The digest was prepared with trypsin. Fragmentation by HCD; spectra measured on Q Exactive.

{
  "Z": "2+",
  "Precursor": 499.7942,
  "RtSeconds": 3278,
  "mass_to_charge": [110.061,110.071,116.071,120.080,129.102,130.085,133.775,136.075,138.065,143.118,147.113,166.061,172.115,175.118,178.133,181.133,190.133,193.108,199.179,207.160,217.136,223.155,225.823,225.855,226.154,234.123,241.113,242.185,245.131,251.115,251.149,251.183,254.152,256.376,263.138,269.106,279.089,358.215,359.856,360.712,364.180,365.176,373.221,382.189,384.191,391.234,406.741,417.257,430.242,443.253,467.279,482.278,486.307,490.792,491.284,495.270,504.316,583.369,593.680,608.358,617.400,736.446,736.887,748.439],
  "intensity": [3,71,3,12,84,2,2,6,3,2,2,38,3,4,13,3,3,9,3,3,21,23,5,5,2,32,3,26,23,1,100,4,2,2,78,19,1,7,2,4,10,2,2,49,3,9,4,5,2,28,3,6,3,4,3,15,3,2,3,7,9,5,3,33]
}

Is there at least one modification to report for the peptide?
No, none.

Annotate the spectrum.
263.14 -> y2 | 391.23 -> y3 | 504.32 -> y4 | 617.40 -> y5 | 748.44 -> y6 | 443.25 -> y7²⁺ | 251.15 -> b2 | 382.19 -> b3 | 495.27 -> b4 | 608.36 -> b5 | 736.45 -> b6 | 417.26 -> b7²⁺ | 373.22 -> y3-H2O | 486.31 -> y4-H2O | 364.18 -> b3-H2O | 223.16 -> a2 | 467.28 -> a4 | 490.79 -> precursor-H2O²⁺ | 491.28 -> precursor-NH3²⁺ | 217.14 -> int(MI-CO) | 226.15 -> int(KP) | 241.11 -> int(HM-CO) | 242.19 -> int(LK) | 245.13 -> int(MI) | 269.11 -> int(HM) | 358.22 -> int(MIL) | 110.07 -> H immonium | 120.08 -> F immonium

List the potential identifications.
1. LHMILKPF [99%]

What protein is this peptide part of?
Chromatin-remodeling ATPase INO80 (INO80, Q9ULG1), residues 735 to 742.

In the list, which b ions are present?
b2, b3, b4, b5, b6 and b7.

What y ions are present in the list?
y2, y3, y4, y5, y6 and y7.